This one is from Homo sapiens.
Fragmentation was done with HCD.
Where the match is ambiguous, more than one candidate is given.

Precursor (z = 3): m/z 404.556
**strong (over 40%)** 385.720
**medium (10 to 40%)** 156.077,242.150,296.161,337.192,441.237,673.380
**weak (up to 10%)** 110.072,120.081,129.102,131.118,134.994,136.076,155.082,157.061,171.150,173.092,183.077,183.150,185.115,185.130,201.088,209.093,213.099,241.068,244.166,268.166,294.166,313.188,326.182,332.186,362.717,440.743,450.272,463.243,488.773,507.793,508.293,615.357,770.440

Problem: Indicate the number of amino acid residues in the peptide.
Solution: Length: 11 residues.

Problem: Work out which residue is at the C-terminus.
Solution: Histidine (H)

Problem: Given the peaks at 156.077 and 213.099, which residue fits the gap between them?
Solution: The separation is 57.022, consistent with glycine (G) at residue mass 57.021.

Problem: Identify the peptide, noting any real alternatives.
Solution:
  EALQPPIHLGH 99%

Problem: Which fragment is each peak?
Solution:
110.07 → immonium H
156.08 → y1
173.09 → a2
183.08 → b2-H2O
185.13 → int AL
201.09 → b2
213.10 → y2
242.15 → int LQ
296.16 → b3-H2O
313.19 → int ALQ
326.18 → y3
337.19 → y6²⁺
385.72 → y7²⁺
441.24 → y8-NH3²⁺
463.24 → y4
673.38 → y6
770.44 → y7